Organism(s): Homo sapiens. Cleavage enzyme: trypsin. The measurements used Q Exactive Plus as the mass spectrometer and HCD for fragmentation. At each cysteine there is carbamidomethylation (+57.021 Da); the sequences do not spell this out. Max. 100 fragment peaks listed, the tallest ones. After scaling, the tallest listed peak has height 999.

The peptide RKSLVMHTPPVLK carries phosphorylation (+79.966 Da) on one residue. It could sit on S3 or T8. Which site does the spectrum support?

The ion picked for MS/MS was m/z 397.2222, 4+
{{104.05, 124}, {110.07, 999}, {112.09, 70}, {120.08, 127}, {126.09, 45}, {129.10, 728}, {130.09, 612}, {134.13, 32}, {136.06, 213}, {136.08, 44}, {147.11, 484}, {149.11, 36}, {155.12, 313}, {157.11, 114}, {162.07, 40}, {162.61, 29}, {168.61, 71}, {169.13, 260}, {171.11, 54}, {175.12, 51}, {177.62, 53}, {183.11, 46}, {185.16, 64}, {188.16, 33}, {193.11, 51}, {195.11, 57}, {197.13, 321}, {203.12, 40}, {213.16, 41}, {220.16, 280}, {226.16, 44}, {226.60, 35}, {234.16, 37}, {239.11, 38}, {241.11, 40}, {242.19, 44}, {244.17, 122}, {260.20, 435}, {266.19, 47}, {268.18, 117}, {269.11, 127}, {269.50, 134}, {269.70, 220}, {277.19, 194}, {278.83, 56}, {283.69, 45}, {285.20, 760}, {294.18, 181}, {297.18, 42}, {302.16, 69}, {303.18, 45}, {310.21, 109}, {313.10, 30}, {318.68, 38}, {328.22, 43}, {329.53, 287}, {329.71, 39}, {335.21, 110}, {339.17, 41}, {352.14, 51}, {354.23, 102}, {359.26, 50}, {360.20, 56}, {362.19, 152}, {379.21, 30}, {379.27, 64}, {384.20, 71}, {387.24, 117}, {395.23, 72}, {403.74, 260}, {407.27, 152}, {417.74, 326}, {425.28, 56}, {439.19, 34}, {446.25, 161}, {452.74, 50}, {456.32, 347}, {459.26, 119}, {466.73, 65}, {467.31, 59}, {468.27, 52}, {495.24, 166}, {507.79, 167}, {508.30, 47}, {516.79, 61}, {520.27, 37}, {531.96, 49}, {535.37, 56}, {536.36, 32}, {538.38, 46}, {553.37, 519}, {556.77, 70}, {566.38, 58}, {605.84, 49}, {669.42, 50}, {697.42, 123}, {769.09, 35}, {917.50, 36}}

With the modification at S3, the peptide reads RKS(ph)LVMHTPPVLK. There is a fit between b(3)^2 at 226.60 and b(7)^2 at 466.73 and S3, and none between b(3)^2 at 226.60 and b(7)^2 at 466.73 and T8.

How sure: 99%
Fragment ions:
| m/z | ion |
|---|---|
| 147.11 | y(1) |
| 260.20 | y(2) |
| 359.26 | y(3) |
| 456.32 | y(4) |
| 553.37 | y(5) |
| 277.19 | y(5)^2 |
| 285.20 | b(2) |
| 226.60 | b(3)^2 |
| 466.73 | b(7)^2 |
| 129.10 | y(1)-H2O |
| 130.09 | y(1)-NH3 |
| 242.19 | y(2)-H2O |
| 387.24 | y(7)-H2O^2 |
| 268.18 | b(2)-NH3 |
| 354.23 | b(3)-H3PO4 |
| 177.62 | b(3)-H3PO4^2 |
| 467.31 | b(4)-H3PO4 |
| 234.16 | b(4)-H3PO4^2 |
| 566.38 | b(5)-H3PO4 |
| 283.69 | b(5)-H3PO4^2 |
| 697.42 | b(6)-H3PO4 |
| 417.74 | b(7)-H3PO4^2 |
| 468.27 | b(8)-H3PO4^2 |
| 516.79 | b(9)-H3PO4^2 |
| 556.77 | b(9)-H2O^2 |
| 169.13 | int. PV-CO |
| 185.16 | int. LV-CO |
| 195.11 | int. PP |
| 197.13 | int. PV |
| 213.16 | int. LV |
| 239.11 | int. HT |
| 241.11 | int. MH-CO |
| 269.11 | int. MH |
| 294.18 | int. PPV |
| 310.21 | int. PVL |
| 395.23 | int. TPPV |
| 407.27 | int. PPVL |
| 104.05 | Imm-M |
| 110.07 | Imm-H |
| 112.09 | Imm-R-NH3 |